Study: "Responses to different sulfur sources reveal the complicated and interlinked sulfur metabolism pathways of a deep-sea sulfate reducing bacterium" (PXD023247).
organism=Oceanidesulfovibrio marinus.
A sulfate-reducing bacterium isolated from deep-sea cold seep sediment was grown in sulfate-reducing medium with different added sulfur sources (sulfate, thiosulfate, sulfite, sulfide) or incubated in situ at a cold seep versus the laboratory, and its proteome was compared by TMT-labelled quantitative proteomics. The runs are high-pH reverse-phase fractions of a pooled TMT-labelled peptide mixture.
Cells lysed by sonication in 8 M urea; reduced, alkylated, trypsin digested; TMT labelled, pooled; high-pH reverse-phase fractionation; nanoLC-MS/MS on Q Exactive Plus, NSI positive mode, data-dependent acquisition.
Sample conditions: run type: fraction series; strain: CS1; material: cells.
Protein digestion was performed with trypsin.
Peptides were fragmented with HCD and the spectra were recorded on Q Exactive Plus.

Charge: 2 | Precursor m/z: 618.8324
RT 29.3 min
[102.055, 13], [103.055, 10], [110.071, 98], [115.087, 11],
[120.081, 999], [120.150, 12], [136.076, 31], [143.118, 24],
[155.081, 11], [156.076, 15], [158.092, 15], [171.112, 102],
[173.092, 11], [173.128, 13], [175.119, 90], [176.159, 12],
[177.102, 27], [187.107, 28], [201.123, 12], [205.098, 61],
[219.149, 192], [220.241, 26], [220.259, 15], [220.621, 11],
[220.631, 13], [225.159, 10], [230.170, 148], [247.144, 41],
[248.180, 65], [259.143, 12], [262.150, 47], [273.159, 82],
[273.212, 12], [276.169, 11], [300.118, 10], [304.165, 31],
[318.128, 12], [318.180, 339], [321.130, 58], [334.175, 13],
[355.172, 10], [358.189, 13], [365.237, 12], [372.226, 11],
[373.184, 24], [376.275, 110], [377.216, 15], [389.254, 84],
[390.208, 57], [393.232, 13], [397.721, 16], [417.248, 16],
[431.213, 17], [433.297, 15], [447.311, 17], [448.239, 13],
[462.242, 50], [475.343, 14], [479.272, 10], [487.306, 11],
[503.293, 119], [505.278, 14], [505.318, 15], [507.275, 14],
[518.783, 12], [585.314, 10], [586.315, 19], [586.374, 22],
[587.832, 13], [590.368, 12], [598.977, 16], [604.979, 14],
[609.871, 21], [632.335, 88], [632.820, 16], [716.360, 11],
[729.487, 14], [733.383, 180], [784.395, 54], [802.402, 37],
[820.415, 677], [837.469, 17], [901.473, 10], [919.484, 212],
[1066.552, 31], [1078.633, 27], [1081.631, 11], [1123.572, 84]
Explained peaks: 175.119 = y1 +R, 262.150 = y2 +S, 390.208 = y3 +Q, 503.293 = y4 +L, 632.335 = y5 +E, 733.383 = y6 +T, 820.415 = y7 +S, 919.484 = y8 +V, 1066.552 = y9 +F, 1123.572 = y10 +G, 171.112 = b2 +LG, 318.180 = b3 +F, 417.248 = b4 +V, 158.092 = y1-NH3, 373.184 = y3-NH3, 358.189 = y6-H2O++, 802.402 = y7-H2O, 901.473 = y8-H2O, 716.360 = b7-H2O, 143.118 = a2, 389.254 = a4, 177.102 = internal GF-CO, 187.107 = internal VS, 205.098 = internal GF, 219.149 = internal FV-CO, 247.144 = internal FV, 300.118 = internal STE-H2O, 304.165 = internal GFV, 318.128 = internal STE, 334.175 = internal FVS, 431.213 = internal STEL, 102.055 = imm. E, 120.081 = imm. F
Shortlist:
  LGFVSTELQSR [0.99]
Intensity explained: 73% | Cleavages seen: 10 of 10 | Measured neutral mass: 1235.650 Da | Stretches of unproven order: none